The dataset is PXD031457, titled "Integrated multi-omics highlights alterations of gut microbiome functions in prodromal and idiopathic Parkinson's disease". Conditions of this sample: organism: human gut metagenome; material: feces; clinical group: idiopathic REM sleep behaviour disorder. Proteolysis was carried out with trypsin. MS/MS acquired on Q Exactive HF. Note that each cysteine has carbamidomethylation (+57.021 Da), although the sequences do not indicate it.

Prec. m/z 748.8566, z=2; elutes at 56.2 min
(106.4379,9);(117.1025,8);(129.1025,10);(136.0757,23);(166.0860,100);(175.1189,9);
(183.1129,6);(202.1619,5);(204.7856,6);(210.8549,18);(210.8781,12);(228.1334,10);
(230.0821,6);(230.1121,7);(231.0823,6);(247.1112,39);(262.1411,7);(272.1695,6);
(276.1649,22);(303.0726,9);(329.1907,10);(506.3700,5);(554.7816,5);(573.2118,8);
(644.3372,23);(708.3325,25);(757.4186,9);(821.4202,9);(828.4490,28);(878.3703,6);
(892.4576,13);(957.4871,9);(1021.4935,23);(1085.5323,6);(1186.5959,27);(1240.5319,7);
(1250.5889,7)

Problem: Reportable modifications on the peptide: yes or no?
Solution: Yes; oxidation on M2 and oxidation on M9.

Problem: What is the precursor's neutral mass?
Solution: Computed: 1495.699 Da. Method: (m/z − 1.00728) × 2.

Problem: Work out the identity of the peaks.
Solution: 175.1189 is y1, 183.1129 is b2-CH4SO, 247.1112 is b2, 276.1649 is y2, 644.3372 is y6-CH4SO, 708.3325 is y6, 757.4186 is y7-CH4SO, 821.4202 is y7, 892.4576 is y8, 1021.4935 is y9, 1250.5889 is y11

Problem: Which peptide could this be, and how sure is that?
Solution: VM(+15.99)TQEALGM(+15.99)VETR
Probability: 0.99
Not ruled out: none in contention